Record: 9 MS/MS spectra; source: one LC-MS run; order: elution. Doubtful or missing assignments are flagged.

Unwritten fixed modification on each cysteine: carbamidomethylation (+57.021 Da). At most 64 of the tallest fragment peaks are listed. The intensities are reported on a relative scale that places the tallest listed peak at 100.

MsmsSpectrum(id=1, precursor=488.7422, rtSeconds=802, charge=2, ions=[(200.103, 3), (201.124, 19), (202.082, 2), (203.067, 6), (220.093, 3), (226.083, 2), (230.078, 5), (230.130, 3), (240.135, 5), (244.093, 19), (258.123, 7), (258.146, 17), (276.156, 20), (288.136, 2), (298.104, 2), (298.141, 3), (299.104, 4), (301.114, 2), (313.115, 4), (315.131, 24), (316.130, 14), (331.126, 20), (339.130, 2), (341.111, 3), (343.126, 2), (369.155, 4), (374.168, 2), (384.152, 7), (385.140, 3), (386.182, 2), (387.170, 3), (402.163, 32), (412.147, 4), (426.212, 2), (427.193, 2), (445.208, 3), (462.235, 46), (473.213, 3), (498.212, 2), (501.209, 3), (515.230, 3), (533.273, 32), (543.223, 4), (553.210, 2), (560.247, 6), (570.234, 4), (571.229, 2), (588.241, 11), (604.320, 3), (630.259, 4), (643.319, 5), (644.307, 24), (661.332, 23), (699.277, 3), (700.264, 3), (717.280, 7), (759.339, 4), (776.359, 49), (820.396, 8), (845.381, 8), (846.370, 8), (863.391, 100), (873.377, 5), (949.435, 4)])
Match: LSDQAWEK
Chance of being right: 0.99
Annotated peaks: 200.103 -> QA internal, 201.124 -> b2, 203.067 -> SD internal, 230.130 -> AW-CO internal, 244.093 -> DQ internal, 258.123 -> AW internal, 258.146 -> y2-H2O, 276.156 -> y2, 288.136 -> WE-CO internal, 298.141 -> b3-H2O, 313.115 -> SDQ-H2O internal, 315.131 -> DQA internal, 316.130 -> WE internal, 331.126 -> SDQ internal, 369.155 -> AWE-H2O internal, 386.182 -> QAW internal, 387.170 -> AWE internal, 402.163 -> SDQA internal, 445.208 -> y3-NH3, 462.235 -> y3, 501.209 -> DQAW internal, 533.273 -> y4, 643.319 -> y5-H2O, 644.307 -> y5-NH3, 661.332 -> y5, 759.339 -> y6-NH3, 776.359 -> y6, 845.381 -> y7-H2O, 846.370 -> y7-NH3, 863.391 -> y7

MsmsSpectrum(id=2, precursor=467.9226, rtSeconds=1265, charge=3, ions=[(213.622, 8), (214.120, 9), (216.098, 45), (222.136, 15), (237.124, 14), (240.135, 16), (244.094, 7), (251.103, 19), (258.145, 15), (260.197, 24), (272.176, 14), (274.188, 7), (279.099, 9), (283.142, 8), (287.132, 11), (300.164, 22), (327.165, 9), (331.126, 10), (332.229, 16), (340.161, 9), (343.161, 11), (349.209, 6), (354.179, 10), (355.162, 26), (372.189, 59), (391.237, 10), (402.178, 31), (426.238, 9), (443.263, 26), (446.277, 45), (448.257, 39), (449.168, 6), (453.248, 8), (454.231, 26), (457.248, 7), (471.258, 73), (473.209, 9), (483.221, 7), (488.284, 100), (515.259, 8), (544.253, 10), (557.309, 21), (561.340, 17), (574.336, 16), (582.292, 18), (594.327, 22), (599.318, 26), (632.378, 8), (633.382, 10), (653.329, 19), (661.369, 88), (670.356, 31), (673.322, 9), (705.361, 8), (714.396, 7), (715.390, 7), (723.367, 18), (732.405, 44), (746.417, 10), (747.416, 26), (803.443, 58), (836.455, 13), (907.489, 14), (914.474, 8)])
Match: KENVQAASQWLK
Chance of being right: 0.99
Annotated peaks: 214.120 -> NV internal, 216.098 -> SQ internal, 240.135 -> b2-H2O, 244.094 -> EN internal, 258.145 -> b2, 260.197 -> y2, 300.164 -> b5 2+, 327.165 -> b6-NH3 2+, 343.161 -> ENV internal, 354.179 -> b3-H2O, 355.162 -> b3-NH3, 372.189 -> b3, 402.178 -> SQW internal, 443.263 -> a4, 446.277 -> y3, 453.248 -> b4-H2O, 454.231 -> b4-NH3, 457.248 -> y8-H2O 2+, 471.258 -> b4, 515.259 -> SQWL internal, 557.309 -> y4-NH3, 574.336 -> y4, 582.292 -> b5-NH3, 599.318 -> b5, 653.329 -> b6-NH3, 661.369 -> y5, 670.356 -> b6, 714.396 -> y6-H2O, 732.405 -> y6, 803.443 -> y7, 914.474 -> y8-NH3
Probably co-isolated: GENAIGPFK, 2+, precursor 466.75. Ions: 391.237 -> y3, 448.257 -> y4, 561.340 -> y5, 632.378 -> y6, 746.417 -> y7

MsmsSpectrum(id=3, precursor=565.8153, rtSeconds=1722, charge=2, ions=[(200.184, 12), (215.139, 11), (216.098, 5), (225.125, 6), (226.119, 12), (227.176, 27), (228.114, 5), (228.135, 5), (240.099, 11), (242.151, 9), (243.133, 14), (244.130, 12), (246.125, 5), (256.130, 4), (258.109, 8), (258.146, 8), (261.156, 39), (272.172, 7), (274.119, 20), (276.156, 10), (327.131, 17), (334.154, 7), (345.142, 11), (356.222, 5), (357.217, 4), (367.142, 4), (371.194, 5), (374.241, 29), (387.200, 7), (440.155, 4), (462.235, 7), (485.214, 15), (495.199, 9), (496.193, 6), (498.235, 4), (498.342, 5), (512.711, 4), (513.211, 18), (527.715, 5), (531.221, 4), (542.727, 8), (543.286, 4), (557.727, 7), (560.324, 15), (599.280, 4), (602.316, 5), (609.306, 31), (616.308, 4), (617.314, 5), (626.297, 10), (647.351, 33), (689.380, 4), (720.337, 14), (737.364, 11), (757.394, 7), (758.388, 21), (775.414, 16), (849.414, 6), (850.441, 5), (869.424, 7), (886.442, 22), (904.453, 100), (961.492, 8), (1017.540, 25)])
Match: IIEQSWLNK
Chance of being right: 0.99
Annotated peaks: 215.139 -> IE-CO internal, 216.098 -> QS internal, 225.125 -> IE-H2O internal, 227.176 -> b2, 228.135 -> LN internal, 240.099 -> EQ-H2O internal, 243.133 -> IE internal, 244.130 -> y2-NH3, 246.125 -> SW-CO internal, 258.109 -> EQ internal, 261.156 -> y2, 274.119 -> SW internal, 327.131 -> EQS-H2O internal, 345.142 -> EQS internal, 356.222 -> b3, 357.217 -> y3-NH3, 371.194 -> IEQ internal, 374.241 -> y3, 531.221 -> EQSW internal, 543.286 -> y4-NH3, 560.324 -> y4, 647.351 -> y5, 757.394 -> b6, 758.388 -> y6-NH3, 775.414 -> y6, 886.442 -> y7-H2O, 904.453 -> y7, 1017.540 -> y8

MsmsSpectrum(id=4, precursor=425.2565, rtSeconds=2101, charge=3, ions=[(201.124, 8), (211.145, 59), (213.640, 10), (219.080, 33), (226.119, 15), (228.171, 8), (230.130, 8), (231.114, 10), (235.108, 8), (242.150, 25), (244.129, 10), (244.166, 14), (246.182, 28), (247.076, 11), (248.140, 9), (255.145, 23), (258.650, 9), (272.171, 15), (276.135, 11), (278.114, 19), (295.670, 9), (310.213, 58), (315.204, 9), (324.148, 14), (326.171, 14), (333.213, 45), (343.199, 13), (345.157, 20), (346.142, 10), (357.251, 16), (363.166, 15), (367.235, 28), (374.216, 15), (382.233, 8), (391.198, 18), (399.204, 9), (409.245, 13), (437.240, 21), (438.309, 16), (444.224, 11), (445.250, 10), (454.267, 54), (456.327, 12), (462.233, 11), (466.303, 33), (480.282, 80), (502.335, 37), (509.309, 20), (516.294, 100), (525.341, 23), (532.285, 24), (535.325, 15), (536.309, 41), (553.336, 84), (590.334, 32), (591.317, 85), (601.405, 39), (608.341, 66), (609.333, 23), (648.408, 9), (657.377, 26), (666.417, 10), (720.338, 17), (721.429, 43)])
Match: DKPLVIQFSVK
Chance of being right: 0.99
Annotated peaks: 211.145 -> PL internal, 226.119 -> b2-H2O, 228.171 -> y2-H2O, 235.108 -> FS internal, 242.150 -> IQ internal, 244.129 -> b2, 246.182 -> y2, 248.140 -> QF-CO internal, 276.135 -> QF internal, 295.670 -> y5-H2O 2+, 310.213 -> PLV internal, 315.204 -> y3-H2O, 333.213 -> y3, 345.157 -> QFS-H2O internal, 363.166 -> QFS internal, 437.240 -> b4-NH3, 438.309 -> KPLV internal, 454.267 -> b4, 462.233 -> QFSV internal, 480.282 -> y4, 525.341 -> a5, 535.325 -> b5-H2O, 536.309 -> b5-NH3, 553.336 -> b5, 590.334 -> y5-H2O, 591.317 -> y5-NH3, 608.341 -> y5, 648.408 -> b6-H2O, 666.417 -> b6, 721.429 -> y6

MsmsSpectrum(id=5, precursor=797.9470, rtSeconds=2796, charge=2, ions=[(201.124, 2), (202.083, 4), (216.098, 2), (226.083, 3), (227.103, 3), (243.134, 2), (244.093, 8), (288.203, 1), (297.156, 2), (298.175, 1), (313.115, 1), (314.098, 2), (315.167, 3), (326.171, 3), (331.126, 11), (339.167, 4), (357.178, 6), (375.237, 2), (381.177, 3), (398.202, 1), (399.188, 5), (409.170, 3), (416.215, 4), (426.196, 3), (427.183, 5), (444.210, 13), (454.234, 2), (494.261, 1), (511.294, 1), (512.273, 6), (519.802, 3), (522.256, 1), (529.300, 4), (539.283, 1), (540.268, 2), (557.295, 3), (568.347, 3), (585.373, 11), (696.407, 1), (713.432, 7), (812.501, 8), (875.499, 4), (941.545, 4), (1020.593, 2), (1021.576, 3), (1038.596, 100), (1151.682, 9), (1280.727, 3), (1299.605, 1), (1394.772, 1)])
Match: LSNELPEVQPLSLR
Chance of being right: 0.99
Annotated peaks: 201.124 -> b2, 202.083 -> SN internal, 216.098 -> NE-CO internal, 226.083 -> NE-H2O internal, 227.103 -> PE internal, 243.134 -> EL internal, 244.093 -> NE internal, 288.203 -> y2, 297.156 -> b3-H2O, 298.175 -> PLS internal, 313.115 -> SNE-H2O internal, 315.167 -> b3, 326.171 -> PEV internal, 331.126 -> SNE internal, 339.167 -> NEL-H2O internal, 357.178 -> NEL internal, 375.237 -> y3, 416.215 -> a4, 426.196 -> b4-H2O, 427.183 -> b4-NH3, 444.210 -> b4, 454.234 -> NELP internal, 511.294 -> y9-NH3 2+, 519.802 -> y9 2+, 529.300 -> a5, 539.283 -> b5-H2O, 540.268 -> b5-NH3, 557.295 -> b5, 568.347 -> y5-NH3, 585.373 -> y5, 696.407 -> y6-NH3, 713.432 -> y6, 812.501 -> y7, 941.545 -> y8, 1020.593 -> y9-H2O, 1021.576 -> y9-NH3, 1038.596 -> y9, 1151.682 -> y10, 1280.727 -> y11, 1394.772 -> y12

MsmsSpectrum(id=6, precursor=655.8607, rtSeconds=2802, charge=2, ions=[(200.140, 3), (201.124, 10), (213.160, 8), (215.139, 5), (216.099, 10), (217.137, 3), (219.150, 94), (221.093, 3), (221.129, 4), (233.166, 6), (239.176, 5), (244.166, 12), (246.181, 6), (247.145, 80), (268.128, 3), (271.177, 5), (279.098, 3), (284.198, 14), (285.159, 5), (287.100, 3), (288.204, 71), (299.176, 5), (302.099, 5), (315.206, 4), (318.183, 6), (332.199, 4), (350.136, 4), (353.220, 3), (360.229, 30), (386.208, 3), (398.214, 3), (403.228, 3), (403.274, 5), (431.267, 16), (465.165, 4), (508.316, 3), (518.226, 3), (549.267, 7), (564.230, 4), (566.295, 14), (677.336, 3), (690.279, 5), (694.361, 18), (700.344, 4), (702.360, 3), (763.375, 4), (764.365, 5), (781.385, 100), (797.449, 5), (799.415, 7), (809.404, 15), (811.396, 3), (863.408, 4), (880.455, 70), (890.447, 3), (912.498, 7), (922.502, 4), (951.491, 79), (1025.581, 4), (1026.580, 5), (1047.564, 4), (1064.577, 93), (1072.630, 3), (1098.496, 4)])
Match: FVLAVSQYDLR
Chance of being right: 0.99
Annotated peaks: 213.160 -> VL internal, 216.099 -> SQ internal, 219.150 -> a2, 247.145 -> b2, 271.177 -> y2-NH3, 279.098 -> YD internal, 284.198 -> VLA internal, 288.204 -> y2, 360.229 -> b3, 386.208 -> y3-NH3, 403.228 -> y3, 403.274 -> a4, 431.267 -> b4, 549.267 -> y4-NH3, 566.295 -> y4, 763.375 -> y6-H2O, 764.365 -> y6-NH3, 781.385 -> y6, 880.455 -> y7, 951.491 -> y8, 1064.577 -> y9

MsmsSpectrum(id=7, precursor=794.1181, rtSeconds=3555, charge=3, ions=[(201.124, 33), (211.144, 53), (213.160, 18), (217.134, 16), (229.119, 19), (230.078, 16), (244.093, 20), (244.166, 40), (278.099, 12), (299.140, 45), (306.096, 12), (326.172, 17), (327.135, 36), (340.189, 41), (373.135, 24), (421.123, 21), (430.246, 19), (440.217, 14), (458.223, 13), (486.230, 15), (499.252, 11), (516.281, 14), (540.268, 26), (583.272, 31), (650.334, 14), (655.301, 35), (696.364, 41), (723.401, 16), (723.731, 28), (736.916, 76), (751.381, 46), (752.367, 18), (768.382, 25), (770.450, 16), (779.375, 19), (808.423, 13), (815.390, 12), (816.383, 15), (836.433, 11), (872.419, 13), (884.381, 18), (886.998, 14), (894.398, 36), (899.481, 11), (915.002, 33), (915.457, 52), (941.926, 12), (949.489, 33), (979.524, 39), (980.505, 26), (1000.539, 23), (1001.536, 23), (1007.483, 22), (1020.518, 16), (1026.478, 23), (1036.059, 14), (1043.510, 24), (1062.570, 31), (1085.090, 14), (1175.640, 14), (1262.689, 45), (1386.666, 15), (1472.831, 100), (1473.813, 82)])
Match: IVPLEGGEIPISLLNYRPSANK
Chance of being right: 0.90
Annotated peaks: 213.160 -> b2, 244.093 -> EGG internal, 340.189 -> PLE internal, 373.135 -> EGGE internal, 499.252 -> y5-NH3, 516.281 -> y5, 583.272 -> PLEGGE internal, 723.401 -> y20 3+, 723.731 -> y20 3+ isotope, 736.916 -> y13 2+, 915.002 -> y17 2+, 949.489 -> y8, 979.524 -> y18 2+, 1036.059 -> y19 2+, 1062.570 -> y9, 1262.689 -> y11, 1472.831 -> y13

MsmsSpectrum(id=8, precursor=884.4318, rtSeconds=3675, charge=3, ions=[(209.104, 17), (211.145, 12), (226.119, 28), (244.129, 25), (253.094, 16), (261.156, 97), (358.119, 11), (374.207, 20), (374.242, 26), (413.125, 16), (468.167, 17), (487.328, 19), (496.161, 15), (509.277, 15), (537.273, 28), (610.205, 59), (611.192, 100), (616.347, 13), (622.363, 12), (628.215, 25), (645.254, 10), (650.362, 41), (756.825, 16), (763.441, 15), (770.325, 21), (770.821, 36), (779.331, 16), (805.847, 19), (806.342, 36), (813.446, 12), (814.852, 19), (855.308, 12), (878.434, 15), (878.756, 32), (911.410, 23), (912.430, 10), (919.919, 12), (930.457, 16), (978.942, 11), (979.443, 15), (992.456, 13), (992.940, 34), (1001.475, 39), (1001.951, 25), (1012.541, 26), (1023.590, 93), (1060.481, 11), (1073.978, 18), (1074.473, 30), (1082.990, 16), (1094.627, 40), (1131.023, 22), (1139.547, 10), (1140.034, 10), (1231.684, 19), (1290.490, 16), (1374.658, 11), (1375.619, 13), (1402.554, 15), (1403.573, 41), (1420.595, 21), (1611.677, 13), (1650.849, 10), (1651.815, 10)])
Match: QSCHDPFGSFSGLHAPLYYLINK
Chance of being right: 0.90
Annotated peaks: 209.104 -> HA internal, 211.145 -> PL internal, 244.129 -> y2-NH3, 253.094 -> HD internal, 261.156 -> y2, 358.119 -> b3-H2O, 374.207 -> PLY internal, 374.242 -> y3, 413.125 -> CHD internal, 487.328 -> y4, 496.161 -> b4-NH3, 537.273 -> PLYY internal, 610.205 -> b5-H2O, 611.192 -> b5-NH3, 616.347 -> y10 2+, 628.215 -> b5, 645.254 -> b12-H2O 2+, 763.441 -> PLYYLI internal, 770.325 -> b14-H2O 2+, 770.821 -> b14-NH3 2+, 779.331 -> b14 2+, 805.847 -> b15-H2O 2+, 806.342 -> b15-NH3 2+, 813.446 -> y6, 814.852 -> b15 2+, 855.308 -> b7-NH3, 878.434 -> precursor-H2O 3+, 878.756 -> precursor-NH3 3+, 911.410 -> b17-NH3 2+, 919.919 -> b17 2+, 992.456 -> b18-H2O 2+, 992.940 -> b18-NH3 2+, 1012.541 -> y18 2+, 1023.590 -> y8, 1073.978 -> b19-H2O 2+, 1074.473 -> b19-NH3 2+, 1082.990 -> b19 2+, 1094.627 -> y9, 1131.023 -> b20-NH3 2+, 1231.684 -> y10, 1290.490 -> b12-NH3, 1403.573 -> b13-NH3, 1420.595 -> b13, 1611.677 -> b15-NH3

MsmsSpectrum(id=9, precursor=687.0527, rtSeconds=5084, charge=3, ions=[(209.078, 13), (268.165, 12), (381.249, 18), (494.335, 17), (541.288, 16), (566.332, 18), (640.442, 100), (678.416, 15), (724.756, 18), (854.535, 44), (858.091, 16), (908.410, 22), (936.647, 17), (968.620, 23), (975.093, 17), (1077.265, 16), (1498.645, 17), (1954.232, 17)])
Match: YSSNVIEDALLDVPGLLLK
Chance of being right: 0.60
Annotated peaks: 268.165 -> PGL internal, 381.249 -> PGLL internal, 494.335 -> PGLLL internal, 640.442 -> y6, 854.535 -> y8, 908.410 -> b8

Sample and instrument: Sample origin: Galleria mellonella. The study asks whether wax worm (Galleria mellonella larva) saliva and its enzymes oxidize and depolymerize polyethylene. Saliva proteins were profiled by shotgun proteomics, and fractions from size exclusion and ion exchange chromatography were analysed to narrow down candidate oxidases. Experimental condition: material: saliva; time: larva; medium: beeswax. Proteins were cut into peptides with trypsin. The experiment used Q Exactive HF as its mass spectrometer.